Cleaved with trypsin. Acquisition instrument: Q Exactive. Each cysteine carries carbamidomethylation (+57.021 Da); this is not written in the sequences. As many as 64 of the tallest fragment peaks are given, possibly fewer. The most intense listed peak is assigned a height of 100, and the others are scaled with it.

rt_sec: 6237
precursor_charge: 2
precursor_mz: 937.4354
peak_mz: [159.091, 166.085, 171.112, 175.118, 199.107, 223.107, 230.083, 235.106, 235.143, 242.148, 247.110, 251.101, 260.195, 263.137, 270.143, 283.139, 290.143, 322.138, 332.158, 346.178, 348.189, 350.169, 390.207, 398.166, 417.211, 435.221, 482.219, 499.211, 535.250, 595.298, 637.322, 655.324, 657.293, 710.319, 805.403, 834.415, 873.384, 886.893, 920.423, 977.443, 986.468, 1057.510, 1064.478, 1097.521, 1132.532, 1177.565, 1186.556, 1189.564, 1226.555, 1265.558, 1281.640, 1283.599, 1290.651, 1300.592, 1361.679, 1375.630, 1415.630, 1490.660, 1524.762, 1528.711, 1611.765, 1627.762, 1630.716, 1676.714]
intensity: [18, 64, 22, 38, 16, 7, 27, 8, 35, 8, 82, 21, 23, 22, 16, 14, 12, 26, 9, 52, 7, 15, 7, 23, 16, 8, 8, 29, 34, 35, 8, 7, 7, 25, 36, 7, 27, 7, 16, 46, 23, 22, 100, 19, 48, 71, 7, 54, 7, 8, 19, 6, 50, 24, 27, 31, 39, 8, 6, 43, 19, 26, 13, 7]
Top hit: VM[+15.9949]VLDNEALYDICFR
Certainty: very likely
Modifications: oxidation on M2; Elemental formula: C82H128N20O26S2; Share of listed intensity explained: 33%; Backbone bonds with an ion: 12 of 14; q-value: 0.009; Precursor neutral mass: 1872.856 Da; Specificity: one end was not made by the enzyme
Explained peaks: y1 at 175.118, b2 at 247.110, b3 at 346.178, int. ALY at 348.189, y3 at 482.219, y4 at 595.298, y5 at 710.319, y13-H2O++ at 805.403, y6 at 873.384, y7 at 986.468, y8 at 1057.510, y9 at 1186.556, y10 at 1300.592, b12-NH3 at 1375.630, y11 at 1415.630, y12 at 1528.711, y13 at 1627.762